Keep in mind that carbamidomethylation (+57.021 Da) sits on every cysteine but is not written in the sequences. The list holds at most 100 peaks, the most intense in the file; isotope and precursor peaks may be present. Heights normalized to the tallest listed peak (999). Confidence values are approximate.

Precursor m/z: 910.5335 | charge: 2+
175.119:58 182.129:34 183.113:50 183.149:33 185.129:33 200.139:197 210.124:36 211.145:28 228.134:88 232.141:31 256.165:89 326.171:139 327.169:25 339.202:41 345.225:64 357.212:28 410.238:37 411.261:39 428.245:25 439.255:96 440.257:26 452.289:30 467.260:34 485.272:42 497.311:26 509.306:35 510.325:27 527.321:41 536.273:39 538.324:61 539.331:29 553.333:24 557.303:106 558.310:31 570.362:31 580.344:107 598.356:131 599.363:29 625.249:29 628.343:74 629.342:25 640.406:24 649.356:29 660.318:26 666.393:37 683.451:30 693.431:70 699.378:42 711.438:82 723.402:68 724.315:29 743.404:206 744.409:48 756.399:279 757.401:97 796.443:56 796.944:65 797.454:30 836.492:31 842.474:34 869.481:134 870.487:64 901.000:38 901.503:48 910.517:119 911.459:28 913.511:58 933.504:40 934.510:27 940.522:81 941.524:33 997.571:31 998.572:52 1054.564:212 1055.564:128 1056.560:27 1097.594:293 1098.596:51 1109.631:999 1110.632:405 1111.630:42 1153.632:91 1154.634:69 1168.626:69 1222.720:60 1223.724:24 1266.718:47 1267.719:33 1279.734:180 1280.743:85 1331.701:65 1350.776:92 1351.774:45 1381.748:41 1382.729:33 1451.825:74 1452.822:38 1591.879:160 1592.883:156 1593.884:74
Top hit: LAALTAGLPVAVPGVSIDR
Confidence in the match: almost certain
Other possibilities: -
Elemental formula: C82H142N22O24; Theoretical neutral mass: 1819.0567 Da; Explained intensity: 41%; Bonds covered: 11 of 18; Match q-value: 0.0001; Observed mass: 1819.052 Da; Order taken from the database: L1-A2, P9-V10, P13-D18
Fragment annotation:
m/z 175.12: y1 +R
m/z 743.40: y7
m/z 842.47: y8 +V
m/z 913.51: y9 +A
m/z 1109.63: y11 +PV
m/z 1222.72: y12 +L
m/z 1279.73: y13 +G
m/z 1350.78: y14 +A
m/z 1451.83: y15 +T
m/z 185.13: b2 +LA
m/z 256.17: b3 +A
m/z 598.36: b7
m/z 711.44: b8 +L
m/z 628.34: y6-H2O
m/z 452.29: b5-H2O
m/z 580.34: b7-H2O
m/z 693.43: b8-H2O
m/z 570.36: a7
m/z 339.20: AGLP internal
m/z 357.21: AALT internal
m/z 599.36: b7 iso1
m/z 629.34: y6-H2O iso1
m/z 744.41: y7 iso1
m/z 1110.63: y11 iso1
m/z 1111.63: y11 iso2
m/z 1223.72: y12 iso1
m/z 1280.74: y13 iso1
m/z 1351.77: y14 iso1
m/z 1452.82: y15 iso1
Likely co-fragmented peptide: QVPLDLVNAIGAAPDIGR, charge 2, m/z 910.01; its peaks: b2 228.13, y2 232.14, y3 345.23, y5 557.30, y7 699.38, y8 756.40, y9 869.48, y10 940.52, y11 1054.56, y12 1153.63, y13 1266.72, y14 1381.75, y16 1591.88

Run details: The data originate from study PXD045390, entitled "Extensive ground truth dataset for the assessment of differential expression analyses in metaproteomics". The proteins had been digested by trypsin. The instrument in this experiment was Orbitrap Exploris 480; ions were fragmented by HCD.